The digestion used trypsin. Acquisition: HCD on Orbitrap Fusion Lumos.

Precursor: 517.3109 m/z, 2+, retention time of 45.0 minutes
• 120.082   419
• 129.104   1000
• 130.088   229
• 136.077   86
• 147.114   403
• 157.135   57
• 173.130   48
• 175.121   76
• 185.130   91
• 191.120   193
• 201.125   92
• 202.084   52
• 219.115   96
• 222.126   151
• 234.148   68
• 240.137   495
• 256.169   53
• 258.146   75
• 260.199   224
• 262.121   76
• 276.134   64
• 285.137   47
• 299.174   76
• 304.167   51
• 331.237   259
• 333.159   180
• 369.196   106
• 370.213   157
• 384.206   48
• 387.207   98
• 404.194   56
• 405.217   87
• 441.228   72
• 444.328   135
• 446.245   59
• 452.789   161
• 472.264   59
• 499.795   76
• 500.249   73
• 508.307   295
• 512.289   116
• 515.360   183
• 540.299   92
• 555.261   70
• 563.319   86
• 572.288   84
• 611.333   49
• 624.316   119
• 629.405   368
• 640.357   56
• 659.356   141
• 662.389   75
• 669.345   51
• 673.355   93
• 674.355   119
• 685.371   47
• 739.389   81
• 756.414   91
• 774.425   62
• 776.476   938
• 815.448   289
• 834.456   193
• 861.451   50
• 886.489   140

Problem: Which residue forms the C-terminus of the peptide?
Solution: It is lysine (K).

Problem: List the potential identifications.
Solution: EKFNALALK, 99%

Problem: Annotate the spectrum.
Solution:
imm F	120.08
y1-H2O	129.10
y1-NH3	130.09
y1	147.11
AL-CO internal	157.14
AL internal	185.13
b2-H2O	240.14
ALA internal	256.17
b2	258.15
y2	260.20
FN internal	262.12
NAL internal	299.17
y3	331.24
FNA internal	333.16
NALA internal	370.21
b3-H2O	387.21
b3	405.22
FNAL internal	446.25
y8²⁺	452.79
parent-H2O²⁺	508.31
y5	515.36
b5-H2O	572.29
y6	629.41
b6-H2O	685.37
b7-H2O	756.41
b7	774.43
y7	776.48